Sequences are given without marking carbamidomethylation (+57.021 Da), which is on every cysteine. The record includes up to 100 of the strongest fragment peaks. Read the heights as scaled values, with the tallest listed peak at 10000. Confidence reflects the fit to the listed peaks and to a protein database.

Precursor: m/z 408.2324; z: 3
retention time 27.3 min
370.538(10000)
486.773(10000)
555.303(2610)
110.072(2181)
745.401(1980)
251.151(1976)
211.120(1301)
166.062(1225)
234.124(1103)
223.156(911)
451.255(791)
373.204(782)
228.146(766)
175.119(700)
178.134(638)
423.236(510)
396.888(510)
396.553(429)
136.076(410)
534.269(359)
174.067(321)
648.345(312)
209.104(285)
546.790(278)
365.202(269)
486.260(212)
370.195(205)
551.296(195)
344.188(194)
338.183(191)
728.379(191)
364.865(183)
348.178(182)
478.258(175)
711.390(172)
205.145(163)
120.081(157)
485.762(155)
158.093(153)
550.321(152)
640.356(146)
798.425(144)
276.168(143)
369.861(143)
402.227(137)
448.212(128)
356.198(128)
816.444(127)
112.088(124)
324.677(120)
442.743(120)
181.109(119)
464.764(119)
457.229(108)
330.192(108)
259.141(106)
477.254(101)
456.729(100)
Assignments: y1 (175.119), y2 (276.168), y3 (423.236), y4 (551.296), y5 (648.345), y5++ (324.677), y6 (745.401), y6++ (373.204), y7++ (451.255), y8++ (486.773), y9++ (555.303), y9+++ (370.538), b2 (251.151), y1-NH3 (158.093), y2-NH3 (259.141), y4-NH3 (534.269), y6-NH3 (728.379), y7-NH3++ (442.743), y8-NH3++ (478.258), y9-NH3++ (546.790), a2 (223.156), precursor-H2O+++ (402.227), internal HA-CO (181.109), internal HA (209.104), internal AR (228.146), immonium H (110.072), immonium R-NH3 (112.088), immonium F (120.081)
Top candidate: LHARPPQFTR
Confidence: 99%
Mods: none; Molecular formula: C55H87N19O13; Monoisotopic mass: 1221.6731 Da; Bonds covered: 9 of 9; Protein match: Eosinophil cationic protein (RNASE3, P12724); Location: 25-34; Order taken from the database: none

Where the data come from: The sample comes from Homo sapiens. Fragmentation mode: HCD.